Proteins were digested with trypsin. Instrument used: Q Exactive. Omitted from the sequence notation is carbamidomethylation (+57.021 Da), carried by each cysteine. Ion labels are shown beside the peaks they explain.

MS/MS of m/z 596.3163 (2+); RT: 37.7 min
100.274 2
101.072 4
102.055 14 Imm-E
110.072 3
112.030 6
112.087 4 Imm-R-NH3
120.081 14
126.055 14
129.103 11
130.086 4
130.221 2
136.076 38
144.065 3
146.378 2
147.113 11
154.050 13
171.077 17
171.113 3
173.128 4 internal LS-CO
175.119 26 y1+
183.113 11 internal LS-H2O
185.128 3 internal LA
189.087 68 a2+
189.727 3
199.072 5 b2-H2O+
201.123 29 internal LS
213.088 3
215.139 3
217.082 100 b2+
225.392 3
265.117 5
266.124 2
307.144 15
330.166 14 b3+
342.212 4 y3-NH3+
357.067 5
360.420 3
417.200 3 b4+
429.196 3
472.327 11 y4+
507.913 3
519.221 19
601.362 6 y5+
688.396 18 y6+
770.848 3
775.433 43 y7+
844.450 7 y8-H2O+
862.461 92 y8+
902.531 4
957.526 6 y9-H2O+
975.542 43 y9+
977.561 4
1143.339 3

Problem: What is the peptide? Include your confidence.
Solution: SELSSSELALR (0.99)

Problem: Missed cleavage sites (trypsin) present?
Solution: Zero missed sites.

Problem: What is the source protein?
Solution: HPr kinase/phosphorylase (hprK, S6A2R6, Treponema pedis), residues 121 to 131.

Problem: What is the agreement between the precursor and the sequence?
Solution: Expected m/z 596.3144; deviation +3.2 ppm.

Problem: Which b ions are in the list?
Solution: b2, b3 and b4.